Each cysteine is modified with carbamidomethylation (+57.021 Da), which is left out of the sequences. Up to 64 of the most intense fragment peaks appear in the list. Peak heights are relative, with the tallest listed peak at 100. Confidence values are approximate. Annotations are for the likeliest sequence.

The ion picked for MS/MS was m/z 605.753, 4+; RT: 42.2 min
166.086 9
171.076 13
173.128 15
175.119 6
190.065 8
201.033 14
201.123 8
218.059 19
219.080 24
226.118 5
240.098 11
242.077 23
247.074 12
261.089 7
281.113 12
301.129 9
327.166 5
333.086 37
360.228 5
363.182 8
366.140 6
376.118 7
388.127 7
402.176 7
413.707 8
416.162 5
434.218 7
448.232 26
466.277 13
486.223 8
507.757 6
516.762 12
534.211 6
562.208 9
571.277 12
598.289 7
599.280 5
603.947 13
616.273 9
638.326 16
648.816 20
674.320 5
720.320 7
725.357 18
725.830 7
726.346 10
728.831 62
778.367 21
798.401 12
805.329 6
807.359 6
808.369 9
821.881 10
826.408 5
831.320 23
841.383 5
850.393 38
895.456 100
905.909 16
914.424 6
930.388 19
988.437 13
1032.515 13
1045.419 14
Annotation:
* 175.119 = y1
* 190.065 = a2
* 218.059 = b2
* 219.080 = int. DM-CO
* 226.118 = int. PGA
* 247.074 = int. DM
* 261.089 = int. ME
* 301.129 = int. YH
* 327.166 = y5-NH3++
* 333.086 = b3
* 376.118 = int. DME
* 402.176 = int. TYH
* 434.218 = y3
* 448.232 = y8++
* 486.223 = y12+++
* 516.762 = y9++
* 562.208 = int. CTYH
* 571.277 = y4
* 598.289 = y10++
* 648.816 = y11++
* 720.320 = y12-NH3++
* 728.831 = y12++
* 778.367 = y13++
* 798.401 = y7
* 821.881 = y14++
* 841.383 = y15-H2O++
* 850.393 = y15++
* 895.456 = y8
* 905.909 = y16-NH3++
* 914.424 = y16++
* 1032.515 = y9
Candidate sequences:
1. GCDMEQGSVCTYHPGAVHCVR	very high
Mods: only the fixed ones
Monoisotopic mass: 2418.9926 Da
Explained intensity: 61%
Source protein: Sushi domain-containing protein 2 (SUSD2, Q9UGT4)
Protein positions: 332-352
Organism: Homo sapiens
Precursor neutral mass: 2418.983 Da

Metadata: The sample was sourced from Homo sapiens. Experimental condition: material: lung tissue; clinical group: lung adenocarcinoma tumor; method: nanoLC-MS/MS, Q Exactive Plus, data-dependent, label-free. Precursors were fragmented using HCD.